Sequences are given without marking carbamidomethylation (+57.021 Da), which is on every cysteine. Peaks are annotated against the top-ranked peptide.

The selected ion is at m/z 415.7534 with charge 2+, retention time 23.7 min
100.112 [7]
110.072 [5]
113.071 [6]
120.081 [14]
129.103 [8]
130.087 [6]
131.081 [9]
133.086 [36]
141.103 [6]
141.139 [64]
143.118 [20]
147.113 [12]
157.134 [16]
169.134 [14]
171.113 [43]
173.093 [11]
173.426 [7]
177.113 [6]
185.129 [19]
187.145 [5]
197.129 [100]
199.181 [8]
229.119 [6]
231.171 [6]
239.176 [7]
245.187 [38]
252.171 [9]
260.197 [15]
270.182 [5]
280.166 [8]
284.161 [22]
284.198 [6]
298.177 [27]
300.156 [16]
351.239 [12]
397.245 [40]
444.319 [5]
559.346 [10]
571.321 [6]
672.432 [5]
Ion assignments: 147.113 (y1 +K); 260.197 (y2 +L); 444.319 (y4 +AI); 559.346 (y5 +D); 672.432 (y6 +L); 129.103 (y1-H2O); 130.087 (y1-NH3); 131.081 (a2)
Match: GTLDAILK (good, 85%)
Modifications: none; Molecular formula: C37H67N9O12; Calculated monoisotopic mass: 829.4909 Da; Mass error: +1.6 ppm; Matched intensity: 11%; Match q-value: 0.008; Observed mass: 829.492 Da; Residues whose order the peaks leave open: G1-T2, A5-I6

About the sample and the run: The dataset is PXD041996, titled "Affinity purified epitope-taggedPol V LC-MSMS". Organism of origin: Arabidopsis thaliana. The sample: strain: T87 cell line; material: cultured cells; genotype: stably expressing 3xFLAG-10xHis-NRPE1 and GFP; extract: anti-FLAG affinity purified Pol V complex; medium: JPL3 medium. Protease for the digest: trypsin. Instrument: Q Exactive; fragmentation: HCD.